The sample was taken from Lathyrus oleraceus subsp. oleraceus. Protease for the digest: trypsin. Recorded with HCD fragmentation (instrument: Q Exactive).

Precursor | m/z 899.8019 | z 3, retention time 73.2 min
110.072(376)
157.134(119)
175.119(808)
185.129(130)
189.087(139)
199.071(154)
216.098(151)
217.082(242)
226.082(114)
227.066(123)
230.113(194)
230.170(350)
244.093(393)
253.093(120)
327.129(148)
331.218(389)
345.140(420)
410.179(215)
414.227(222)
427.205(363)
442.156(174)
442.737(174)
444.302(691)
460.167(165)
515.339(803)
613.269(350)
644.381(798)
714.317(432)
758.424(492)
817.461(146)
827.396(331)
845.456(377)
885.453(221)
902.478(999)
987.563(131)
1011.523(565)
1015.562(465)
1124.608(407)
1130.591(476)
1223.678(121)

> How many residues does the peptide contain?
It has 23 residues.

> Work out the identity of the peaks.
175.119  y1
427.205  y3
613.269  y5
714.317  y6
827.396  y7
1011.523  y9
1124.608  y10
1223.678  y11
331.218  b1
444.302  b2
515.339  b3
644.381  b4
758.424  b5
845.456  b6
902.478  b7
1015.562  b8
1130.591  b9
410.179  y3-NH3
885.453  b7-NH3
817.461  a6
987.563  a8
157.134  int LA-CO
185.129  int LA
189.087  int DT-CO
199.071  int DT-H2O
216.098  int EN-CO
217.082  int DT
226.082  int EN-H2O
230.113  int TQ
244.093  int EN
253.093  int HD
327.129  int DTQ-H2O
345.140  int DTQ
460.167  int DTQD
110.072  Imm-H
230.170  intact tag

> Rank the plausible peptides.
[TMT6plex]-TLAENSGLDTQDVIIALTGEHDR 99%

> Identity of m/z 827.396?
The ion observed at m/z 827.396 is y7. It represents the last 7 residues (LTGEHDR), charge 1+.

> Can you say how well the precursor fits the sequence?
The deviation from the calculated m/z of 899.8013 is +0.7 ppm.

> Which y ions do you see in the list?
y1, y3, y5, y6, y7, y9, y10 and y11.

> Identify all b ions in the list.
b1, b2, b3, b4, b5, b6, b7, b8 and b9.